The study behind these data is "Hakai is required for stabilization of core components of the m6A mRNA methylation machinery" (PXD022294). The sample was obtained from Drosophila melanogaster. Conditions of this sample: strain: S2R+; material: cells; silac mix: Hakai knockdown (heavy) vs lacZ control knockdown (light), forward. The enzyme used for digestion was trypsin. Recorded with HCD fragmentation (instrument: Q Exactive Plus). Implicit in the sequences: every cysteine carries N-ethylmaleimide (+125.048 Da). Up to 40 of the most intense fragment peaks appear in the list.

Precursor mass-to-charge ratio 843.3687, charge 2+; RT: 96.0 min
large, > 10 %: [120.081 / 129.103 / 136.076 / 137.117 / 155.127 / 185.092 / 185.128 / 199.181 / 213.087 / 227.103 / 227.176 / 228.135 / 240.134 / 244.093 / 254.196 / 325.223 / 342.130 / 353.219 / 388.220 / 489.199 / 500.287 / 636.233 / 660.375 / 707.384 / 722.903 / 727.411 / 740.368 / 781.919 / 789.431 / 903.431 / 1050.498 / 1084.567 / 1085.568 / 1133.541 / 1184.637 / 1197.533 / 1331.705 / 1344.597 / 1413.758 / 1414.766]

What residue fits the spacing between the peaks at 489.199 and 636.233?
Gap: 147.034 | Match: methionine (M) with oxidation | Residue mass: 147.035

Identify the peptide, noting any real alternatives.
1. DPEFM[+15.9949]FYNENEVK[+8.0142] (0.99)

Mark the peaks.
120.081 immonium F, 136.076 immonium Y, 137.117 y1-H2O, 155.127 y1, 185.092 a2, 213.087 b2, 254.196 y2, 342.130 b3, 489.199 b4, 636.233 b5, 740.368 y6, 903.431 y7, 1050.498 y8, 1133.541 y9-CH4SO, 1197.533 y9, 1344.597 y10

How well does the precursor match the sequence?
+3.4 ppm, based on a calculated m/z of 843.3658.

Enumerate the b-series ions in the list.
b2, b3, b4 and b5.

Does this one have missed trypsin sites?
The peptide contains none.